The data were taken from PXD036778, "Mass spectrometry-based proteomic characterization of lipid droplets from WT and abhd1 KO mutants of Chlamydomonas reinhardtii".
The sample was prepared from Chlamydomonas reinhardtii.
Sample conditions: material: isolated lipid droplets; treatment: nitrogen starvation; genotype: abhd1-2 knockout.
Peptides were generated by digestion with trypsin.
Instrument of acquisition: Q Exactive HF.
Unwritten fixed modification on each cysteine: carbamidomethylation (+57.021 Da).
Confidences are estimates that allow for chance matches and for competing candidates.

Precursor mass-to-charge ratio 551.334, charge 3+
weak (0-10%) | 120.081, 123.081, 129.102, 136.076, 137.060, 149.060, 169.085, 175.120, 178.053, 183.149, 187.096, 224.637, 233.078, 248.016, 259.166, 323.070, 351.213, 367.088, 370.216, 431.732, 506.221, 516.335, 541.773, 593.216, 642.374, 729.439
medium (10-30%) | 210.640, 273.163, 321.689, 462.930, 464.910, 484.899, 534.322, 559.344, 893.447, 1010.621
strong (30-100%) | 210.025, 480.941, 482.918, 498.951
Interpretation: PRPPPPPLAGLPTITK
Reliability: 0.90
Formula: C78H130N20O19
Intensity explained: 19%
Bonds covered: 6 of 15
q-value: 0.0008
Protein: Uncharacterized protein (CHLRE_09g412850v5, A0A2K3DFR9)
Measured neutral mass: 1650.980 Da
Order not shown by the fragments: P1-P3, L8-L11, P12-K16
Fragment matches:
- 129.102: y1-H2O
- 224.637: b4^2
- 273.163: b5^2
- 321.689: b6^2
- 351.213: b3
- 370.216: b7^2
- 559.344: y5
- 642.374: b6
- 1010.621: y10